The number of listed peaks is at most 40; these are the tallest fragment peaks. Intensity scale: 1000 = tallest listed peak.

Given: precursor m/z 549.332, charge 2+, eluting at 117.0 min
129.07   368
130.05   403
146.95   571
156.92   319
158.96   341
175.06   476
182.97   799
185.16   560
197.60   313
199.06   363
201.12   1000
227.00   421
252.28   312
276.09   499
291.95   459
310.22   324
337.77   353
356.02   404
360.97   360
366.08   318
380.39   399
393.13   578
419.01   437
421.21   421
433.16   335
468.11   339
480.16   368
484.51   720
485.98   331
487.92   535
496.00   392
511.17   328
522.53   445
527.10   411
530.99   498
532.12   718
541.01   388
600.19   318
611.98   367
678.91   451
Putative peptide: ELLKQPLEK
Confidence: high
Other candidates: none close
Elemental formula: C50H88N12O15
Theoretical neutral mass: 1096.6492 Da
Intensity explained: 10%
Backbone bonds with an ion: 4 of 8
Stretches of unproven order: E1-L3, K4-Q5, P6-L7
Peak labels: 146.95 [y1] | 276.09 [y2] | 356.02 [b3] | 485.98 [y4]

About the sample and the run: The sample was taken from Homo sapiens. The sample: run type: fraction series; material: subcutaneous adipose tissue; fraction: gel slice 1. Digested with trypsin. Data acquired on Orbitrap Fusion Lumos. MS2 resolution: low (0.5 m/z tolerance).